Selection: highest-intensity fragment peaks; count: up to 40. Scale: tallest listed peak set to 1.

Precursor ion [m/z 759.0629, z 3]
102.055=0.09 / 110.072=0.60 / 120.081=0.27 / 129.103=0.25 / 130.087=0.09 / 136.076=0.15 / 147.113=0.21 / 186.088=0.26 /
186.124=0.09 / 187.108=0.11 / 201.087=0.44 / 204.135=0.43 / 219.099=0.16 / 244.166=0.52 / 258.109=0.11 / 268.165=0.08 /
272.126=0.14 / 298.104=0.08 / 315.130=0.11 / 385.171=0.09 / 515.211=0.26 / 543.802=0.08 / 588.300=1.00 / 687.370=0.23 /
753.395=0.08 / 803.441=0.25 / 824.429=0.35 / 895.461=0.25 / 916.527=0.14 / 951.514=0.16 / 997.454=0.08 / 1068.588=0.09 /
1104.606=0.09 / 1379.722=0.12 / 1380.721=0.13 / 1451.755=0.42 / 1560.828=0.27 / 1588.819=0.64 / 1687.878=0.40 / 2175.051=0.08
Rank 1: YLRQELLTSFEAHVPASEGK
Confidence: 90%
Matched intensity: 78%; Cleavages seen: 9 of 19; Protein: GTPase HflX (hflX, P94478); Location: 358-377; Protein's organism: Bacillus subtilis; Observed mass: 2274.167 Da; Stretches of unproven order: Y1-L6, T8-S9, F10-E11, P15-E18
Ions assigned: 102.06 immonium E | 110.07 immonium H | 120.08 immonium F | 129.10 y1-H2O | 130.09 y1-NH3 | 136.08 immonium Y | 147.11 y1 | 186.12 y2-H2O | 187.11 y2-NH3 | 201.09 EA internal | 204.14 y2 | 258.11 QE internal | 268.17 VPA internal | 385.17 PASE internal | 543.80 b9-H2O^2+ | 588.30 y6 | 687.37 y7 | 753.40 precursor-NH3^3+ | 803.44 b6 | 824.43 y8 | 895.46 y9 | 916.53 b7 | 1104.61 b9 | 1380.72 b11 | 1451.76 b12 | 1560.83 a13 | 1588.82 b13 | 1687.88 b14

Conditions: Material from Bacillus subtilis subsp. subtilis str. 168 was analysed. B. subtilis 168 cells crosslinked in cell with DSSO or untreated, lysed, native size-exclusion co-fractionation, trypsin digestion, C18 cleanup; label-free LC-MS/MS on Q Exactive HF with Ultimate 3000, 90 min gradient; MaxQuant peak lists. The sample: strain: 168. The protease used was trypsin.